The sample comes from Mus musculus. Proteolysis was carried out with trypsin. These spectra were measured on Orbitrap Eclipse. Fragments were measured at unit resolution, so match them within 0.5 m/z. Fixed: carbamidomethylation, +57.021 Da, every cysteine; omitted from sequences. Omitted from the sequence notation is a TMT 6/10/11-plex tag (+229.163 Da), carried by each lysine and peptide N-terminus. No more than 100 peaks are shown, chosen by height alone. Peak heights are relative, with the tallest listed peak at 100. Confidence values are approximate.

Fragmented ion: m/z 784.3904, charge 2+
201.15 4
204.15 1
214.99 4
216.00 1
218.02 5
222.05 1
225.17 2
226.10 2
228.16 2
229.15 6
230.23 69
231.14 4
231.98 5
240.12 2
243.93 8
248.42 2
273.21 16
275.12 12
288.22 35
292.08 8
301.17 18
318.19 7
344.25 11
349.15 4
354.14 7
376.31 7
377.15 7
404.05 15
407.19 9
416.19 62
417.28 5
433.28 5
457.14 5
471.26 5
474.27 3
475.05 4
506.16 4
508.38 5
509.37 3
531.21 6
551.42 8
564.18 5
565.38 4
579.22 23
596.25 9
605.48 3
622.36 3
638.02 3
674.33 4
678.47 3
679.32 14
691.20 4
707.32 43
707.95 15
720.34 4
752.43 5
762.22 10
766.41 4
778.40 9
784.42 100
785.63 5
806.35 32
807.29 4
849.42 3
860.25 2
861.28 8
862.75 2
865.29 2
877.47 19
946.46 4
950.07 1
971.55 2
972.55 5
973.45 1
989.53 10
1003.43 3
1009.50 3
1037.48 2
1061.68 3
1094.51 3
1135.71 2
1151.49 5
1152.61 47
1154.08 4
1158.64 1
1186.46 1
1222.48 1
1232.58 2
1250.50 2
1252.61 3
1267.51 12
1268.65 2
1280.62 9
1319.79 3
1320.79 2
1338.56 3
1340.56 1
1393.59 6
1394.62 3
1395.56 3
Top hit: ADYQVACGGELR
Chance of being right: 99%
Mods: only the fixed ones
Molecular formula: C63[13C]4H107N18[15N]O22S
Precursor error: -0.1 ppm
Backbone bonds with an ion: 11 of 11
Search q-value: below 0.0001
Assignments:
y2	288.22
y4	474.27
y5	531.21
y6	691.20
y7	762.22
y8	861.28
y9	989.53
y10	1152.61
y11	1267.51
b1	301.17
b2	416.19
b3	579.22
b4	707.32
b5	806.35
b6	877.47
b7	1037.48
b8	1094.51
b9	1151.49
b10	1280.62
b11	1393.59
y4-NH3	457.14
y6-NH3	674.33
y11-NH3	1250.50
a1	273.21
a3	551.42
a4	679.32
a5	778.40
a6	849.42
a7	1009.50
b5 isotope	807.29
y11 isotope	1268.65
b11 isotope	1394.62